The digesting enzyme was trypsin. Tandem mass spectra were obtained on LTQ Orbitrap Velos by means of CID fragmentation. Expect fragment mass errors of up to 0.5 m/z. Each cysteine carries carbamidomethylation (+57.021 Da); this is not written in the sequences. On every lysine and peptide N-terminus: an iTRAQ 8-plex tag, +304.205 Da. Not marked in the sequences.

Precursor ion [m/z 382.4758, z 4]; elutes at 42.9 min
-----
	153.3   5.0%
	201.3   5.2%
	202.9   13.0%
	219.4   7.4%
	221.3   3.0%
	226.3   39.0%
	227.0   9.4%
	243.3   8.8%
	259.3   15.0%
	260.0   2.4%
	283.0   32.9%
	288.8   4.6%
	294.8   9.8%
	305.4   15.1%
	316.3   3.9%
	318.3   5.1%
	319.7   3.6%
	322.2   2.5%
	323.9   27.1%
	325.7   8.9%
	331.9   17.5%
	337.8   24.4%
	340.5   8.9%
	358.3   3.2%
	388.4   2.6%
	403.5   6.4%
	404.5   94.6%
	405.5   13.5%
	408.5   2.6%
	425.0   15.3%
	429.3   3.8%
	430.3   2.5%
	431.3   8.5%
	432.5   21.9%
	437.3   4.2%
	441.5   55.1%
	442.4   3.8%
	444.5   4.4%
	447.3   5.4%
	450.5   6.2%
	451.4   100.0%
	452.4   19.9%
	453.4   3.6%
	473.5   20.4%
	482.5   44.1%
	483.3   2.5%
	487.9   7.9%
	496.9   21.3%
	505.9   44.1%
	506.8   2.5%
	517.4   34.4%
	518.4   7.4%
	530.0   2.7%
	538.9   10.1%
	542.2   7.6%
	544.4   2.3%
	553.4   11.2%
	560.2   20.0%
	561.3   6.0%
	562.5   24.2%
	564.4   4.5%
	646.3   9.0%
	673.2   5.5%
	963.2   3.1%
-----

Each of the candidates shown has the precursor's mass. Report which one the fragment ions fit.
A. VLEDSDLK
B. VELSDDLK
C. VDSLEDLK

Option A, VLEDSDLK.

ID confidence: 99%
Fragment assignments: 451.4 = y1; 404.5 = b1; 441.5 = y5(2+); 505.9 = y6(2+); 482.5 = b6(2+); 226.3 = y1(2+); 517.4 = b2; 283.0 = y2(2+); 323.9 = b3(2+); 562.5 = y7(2+); 432.5 = y5-H2O(2+); 496.9 = y6-H2O(2+); 473.5 = b6-H2O(2+); 452.4 = y1+i; 425.0 = b5(2+); 259.3 = b2(2+); 405.5 = b1+i; 202.9 = b1(2+); 553.4 = y7-H2O(2+); 538.9 = b7(2+); 646.3 = b3; 340.5 = y3(2+); 518.4 = b2+i; 564.4 = y2